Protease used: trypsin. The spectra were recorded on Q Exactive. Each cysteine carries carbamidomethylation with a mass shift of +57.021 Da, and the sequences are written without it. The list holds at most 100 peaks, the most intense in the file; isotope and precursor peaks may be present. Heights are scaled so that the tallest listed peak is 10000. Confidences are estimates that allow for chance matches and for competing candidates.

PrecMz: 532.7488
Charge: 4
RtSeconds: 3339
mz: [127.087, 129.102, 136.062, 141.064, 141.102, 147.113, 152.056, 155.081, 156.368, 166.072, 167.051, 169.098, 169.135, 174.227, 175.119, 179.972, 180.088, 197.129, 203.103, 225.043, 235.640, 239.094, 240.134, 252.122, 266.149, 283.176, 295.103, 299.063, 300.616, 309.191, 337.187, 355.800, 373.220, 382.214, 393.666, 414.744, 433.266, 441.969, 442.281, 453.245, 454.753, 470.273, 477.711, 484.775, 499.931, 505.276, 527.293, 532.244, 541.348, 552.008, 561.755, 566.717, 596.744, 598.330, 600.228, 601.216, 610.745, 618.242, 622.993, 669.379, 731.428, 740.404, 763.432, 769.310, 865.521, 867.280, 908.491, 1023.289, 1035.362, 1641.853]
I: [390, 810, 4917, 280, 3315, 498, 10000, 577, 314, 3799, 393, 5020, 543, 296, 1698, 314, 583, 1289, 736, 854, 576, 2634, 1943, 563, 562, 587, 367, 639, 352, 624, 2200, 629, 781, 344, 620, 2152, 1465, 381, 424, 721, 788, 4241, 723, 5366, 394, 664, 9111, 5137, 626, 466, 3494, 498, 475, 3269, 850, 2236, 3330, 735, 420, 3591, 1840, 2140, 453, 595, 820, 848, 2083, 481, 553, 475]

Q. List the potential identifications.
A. QRS(ph)PS(ph)PAPAPAPAAAAGPPTR
Estimated probability: 99%

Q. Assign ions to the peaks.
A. y1 (175.119), y4^2+ (235.640), APA internal (240.134), PAP internal (266.149), PAPA internal (337.187), y3 (373.220), b7-H3PO4^2+ (393.666), y4-NH3 (453.245), y10^2+ (454.753), y4 (470.273), b9-H3PO4^2+ (477.711), PAPAPA internal (505.276), y5 (527.293), b11-H3PO4^2+ (561.755), b10-NH3^2+ (566.717), y6 (598.330), b11^2+ (610.745), b5-H3PO4 (618.242), y8 (740.404), b7-NH3 (867.280), y10 (908.491), b9-NH3 (1035.362)

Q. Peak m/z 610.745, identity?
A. Identity of m/z 610.745: b11^2+ - the first 11 residues (QRSPSPAPAPA), charge 2+.

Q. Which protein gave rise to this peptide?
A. Splicing factor, arginine/serine-rich 19 (SCAF1, Q9H7N4), residues 496 to 516.

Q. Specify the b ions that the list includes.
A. b11.

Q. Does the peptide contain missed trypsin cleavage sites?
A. Total missed: 1 (after R2).